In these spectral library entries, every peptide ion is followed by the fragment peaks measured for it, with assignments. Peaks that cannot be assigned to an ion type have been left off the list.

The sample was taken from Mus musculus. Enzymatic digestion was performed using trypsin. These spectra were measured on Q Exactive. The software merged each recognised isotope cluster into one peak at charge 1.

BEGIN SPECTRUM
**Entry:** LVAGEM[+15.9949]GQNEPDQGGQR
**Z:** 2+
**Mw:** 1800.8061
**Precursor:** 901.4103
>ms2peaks
1268.565; 14 y12-CH4SO+ | 1185.524; 35 y11+ | 1000.444; 25 y9+ | 886.411; 10 y8+ | 757.360; 100 y7+ |
545.282; 54 y5+ | 528.255; 12 y5-NH3+ | 417.223; 18 y4+ | 405.144; 4 internal AGEM[+15.9949] | 360.199; 6 y3+ |
334.107; 5 internal GEM[+15.9949] | 333.124; 5 internal M[+15.9949]GQ | 316.094; 3 internal GEM[+15.9949]-H2O | 303.176; 3 y2+ | 277.085; 2 internal EM[+15.9949] |
259.075; 2 internal EM[+15.9949]-H2O | 258.108; 7 internal AGE | 213.160; 19 b2+ | 213.087; 2 internal PD | 185.165; 33 a2+ |
175.119; 8 y1+ | 129.066; 2 internal AG
END SPECTRUM
Certainty: 99%

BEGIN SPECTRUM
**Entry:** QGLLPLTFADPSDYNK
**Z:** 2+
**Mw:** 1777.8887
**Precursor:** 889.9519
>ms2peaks
1367.644; 15 y12+ | 1157.508; 5 y10+ | 1056.467; 4 y9+ | 909.401; 5 y8+ | 838.363; 4 y7+ |
723.331; 78 y6+ | 706.311; 6 y6-NH3+ | 705.324; 4 y6-H2O+ | 645.323; 10 internal PLTFAD | 577.227; 5 internal PSDYN |
463.184; 4 internal PSDY | 435.188; 6 internal TFAD | 424.222; 7 y3+ | 395.232; 3 b4-NH3+ | 394.246; 6 b4-H2O+ |
312.192; 11 internal PLT | 300.119; 6 internal DPS | 299.171; 100 b3+ | 294.182; 6 internal PLT-H2O | 282.143; 27 b3-NH3+ |
281.161; 15 b3-H2O+ | 271.176; 10 a3+ | 261.156; 7 y2+ | 249.124; 2 internal TF | 221.129; 3 internal TF-CO |
211.145; 11 internal LP | 186.087; 27 b2+ | 183.149; 13 internal LP-CO | 169.060; 4 b2-NH3+ | 168.077; 12 b2-H2O+ |
158.092; 2 a2+ | 136.075; 3 imm. Y | 129.102; 5 y1-H2O+
END SPECTRUM
Certainty: 99%

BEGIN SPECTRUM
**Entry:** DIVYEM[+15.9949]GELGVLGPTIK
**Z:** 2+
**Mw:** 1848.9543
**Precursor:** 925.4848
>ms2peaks
1083.635; 15 y11+ | 897.576; 20 y9+ | 784.492; 26 y8+ | 628.403; 30 y6+ | 515.319; 60 y5+ |
458.298; 18 y4+ | 392.181; 4 internal VYE | 334.106; 3 internal EM[+15.9949]G | 328.186; 29 b3+ | 293.111; 8 internal YE |
265.117; 5 internal YE-CO | 263.139; 7 internal VY | 260.197; 7 y2+ | 235.144; 8 internal VY-CO | 229.118; 100 b2+ |
205.064; 5 internal M[+15.9949]G | 201.123; 72 a2+ | 155.081; 4 internal GP | 147.113; 3 y1+ | 136.076; 29 imm. Y |
129.102; 9 y1-H2O+
END SPECTRUM
Certainty: 99%

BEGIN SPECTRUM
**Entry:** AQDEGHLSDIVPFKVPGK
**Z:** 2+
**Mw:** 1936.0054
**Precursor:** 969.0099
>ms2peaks
1618.834; 2 b15-H2O+ | 1165.552; 51 b11+ | 1147.529; 2 b11-H2O+ | 1066.476; 27 b10+ | 1048.481; 2 b10-H2O+ |
953.403; 30 b9+ | 935.393; 3 b9-H2O+ | 838.374; 5 b8+ | 772.472; 7 y7+ | 751.337; 19 b7+ |
723.344; 8 a7+ | 638.253; 18 b6+ | 610.261; 11 a6+ | 472.293; 24 internal VPFK | 439.158; 2 internal DEGH |
400.257; 9 y4+ | 373.224; 29 internal PFK | 301.188; 100 y3+ | 283.177; 5 y3-H2O+ | 276.171; 4 internal FK |
251.150; 3 internal HL | 245.129; 14 internal PF | 223.155; 2 internal HL-CO | 217.134; 10 internal PF-CO | 213.160; 2 internal IV |
204.135; 27 y2+ | 200.104; 2 b2+ | 197.129; 1 internal VP | 186.124; 5 y2-H2O+ | 155.081; 4 internal PG |
147.113; 13 y1+
END SPECTRUM
Certainty: 99%